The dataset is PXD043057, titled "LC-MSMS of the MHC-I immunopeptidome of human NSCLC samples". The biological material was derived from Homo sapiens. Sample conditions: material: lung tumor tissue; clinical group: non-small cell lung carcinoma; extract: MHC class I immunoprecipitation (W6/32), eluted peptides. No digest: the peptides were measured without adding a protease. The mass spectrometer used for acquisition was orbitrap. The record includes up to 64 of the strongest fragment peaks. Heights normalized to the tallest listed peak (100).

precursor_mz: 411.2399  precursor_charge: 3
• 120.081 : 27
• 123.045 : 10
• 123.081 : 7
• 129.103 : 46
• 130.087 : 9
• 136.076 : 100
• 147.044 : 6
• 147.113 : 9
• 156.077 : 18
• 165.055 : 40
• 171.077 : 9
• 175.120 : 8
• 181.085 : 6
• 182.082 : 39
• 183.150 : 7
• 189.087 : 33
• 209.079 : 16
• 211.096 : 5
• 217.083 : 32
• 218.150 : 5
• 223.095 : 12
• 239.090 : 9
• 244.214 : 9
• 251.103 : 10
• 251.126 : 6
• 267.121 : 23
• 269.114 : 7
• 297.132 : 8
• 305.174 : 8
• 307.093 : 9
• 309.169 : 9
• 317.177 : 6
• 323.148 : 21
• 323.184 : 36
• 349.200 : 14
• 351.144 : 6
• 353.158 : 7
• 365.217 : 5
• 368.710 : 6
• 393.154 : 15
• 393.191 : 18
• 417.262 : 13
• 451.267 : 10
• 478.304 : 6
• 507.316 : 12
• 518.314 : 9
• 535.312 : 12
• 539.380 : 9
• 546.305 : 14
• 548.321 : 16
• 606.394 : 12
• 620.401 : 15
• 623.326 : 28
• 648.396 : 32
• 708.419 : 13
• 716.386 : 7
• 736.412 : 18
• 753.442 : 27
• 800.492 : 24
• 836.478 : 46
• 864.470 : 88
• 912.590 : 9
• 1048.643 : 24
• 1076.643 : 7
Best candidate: RLFVGARIYH [fairly high]
Calculated monoisotopic mass: 1230.6986 Da; Error: -0.6 ppm; Protein match: Microsomal glutathione S-transferase 1 (MGST1, P10620); Location: 108-117; Order not fixed by the main ion series: R1-F3, G5-R7, I8-Y9
Peak annotations: 136.08: Imm-Y; 120.08: Imm-F; 800.49: b7; 1048.64: a9; 156.08: y1; 417.26: b3; 716.39: y6; 1076.64: b9